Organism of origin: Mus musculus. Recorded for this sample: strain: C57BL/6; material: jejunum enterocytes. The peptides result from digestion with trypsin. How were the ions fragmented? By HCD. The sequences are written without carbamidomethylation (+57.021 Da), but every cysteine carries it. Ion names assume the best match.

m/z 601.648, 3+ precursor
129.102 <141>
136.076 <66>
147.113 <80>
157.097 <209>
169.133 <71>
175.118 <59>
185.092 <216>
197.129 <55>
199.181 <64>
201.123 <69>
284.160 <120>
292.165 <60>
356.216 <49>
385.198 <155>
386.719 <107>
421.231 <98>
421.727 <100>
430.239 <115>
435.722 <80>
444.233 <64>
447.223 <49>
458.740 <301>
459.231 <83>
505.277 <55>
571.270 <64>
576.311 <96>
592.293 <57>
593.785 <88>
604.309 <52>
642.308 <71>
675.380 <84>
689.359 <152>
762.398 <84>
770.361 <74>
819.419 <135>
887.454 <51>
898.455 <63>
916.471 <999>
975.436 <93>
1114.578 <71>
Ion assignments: 147.113 y1, 762.398 y7, 819.419 y8, 916.471 y9, 458.740 y9^2, 1114.578 y11, 185.092 b2, 284.160 b3, 447.223 b4, 689.359 b6, 887.454 b8, 444.233 b8^2, 129.102 y1-H2O, 898.455 y9-H2O, 385.198 b7-NH3^2, 435.722 b8-NH3^2, 157.097 a2, 169.133 internal PV-CO, 197.129 internal PV, 292.165 internal YK, 505.277 internal VYKN, 571.270 internal PGSSEL, 136.076 immonium Y
Assignment: SPVYKNPTPGSSELAQK
Est. probability: 99%
Matched intensity: 71%
Backbone bonds with an ion: 8 of 16
Neutral mass: 1801.922 Da